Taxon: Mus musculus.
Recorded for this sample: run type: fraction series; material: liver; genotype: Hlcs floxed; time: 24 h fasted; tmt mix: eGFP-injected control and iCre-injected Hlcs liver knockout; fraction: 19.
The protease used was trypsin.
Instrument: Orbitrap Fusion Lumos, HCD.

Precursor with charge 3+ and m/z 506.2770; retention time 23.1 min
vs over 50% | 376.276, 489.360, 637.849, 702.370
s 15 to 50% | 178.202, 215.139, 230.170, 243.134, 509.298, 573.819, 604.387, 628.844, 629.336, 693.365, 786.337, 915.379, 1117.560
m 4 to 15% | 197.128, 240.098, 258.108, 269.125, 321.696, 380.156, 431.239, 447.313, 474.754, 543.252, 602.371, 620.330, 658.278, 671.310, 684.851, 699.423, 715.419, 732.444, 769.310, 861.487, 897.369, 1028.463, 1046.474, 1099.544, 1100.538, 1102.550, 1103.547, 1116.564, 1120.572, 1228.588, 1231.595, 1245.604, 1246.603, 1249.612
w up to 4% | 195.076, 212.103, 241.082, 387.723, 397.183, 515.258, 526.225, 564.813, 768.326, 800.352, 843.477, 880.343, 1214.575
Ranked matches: {"LEQEREQDIK[+229.1629]": "secure"}
Modifications: a TMT 6/10/11-plex tag on K10
Error: -0.3 ppm
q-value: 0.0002
Stretches of unproven order: none
Fragment annotation: {"637.849": "y8++", "702.370": "y9++", "376.276": "y1", "489.360": "y2", "215.139": "a2", "629.336": "y8-NH3++", "573.819": "y7++", "230.170": "tag ion", "604.387": "y3", "509.298": "y6++", "628.844": "y8-H2O++", "243.134": "b2", "693.365": "y9-H2O++", "1028.463": "b8", "861.487": "y5", "732.444": "y4", "240.098": "internal EQ-H2O", "543.252": "internal EQER", "715.419": "y4-NH3", "258.108": "internal EQ", "564.813": "y7-H2O++", "843.477": "y5-H2O"}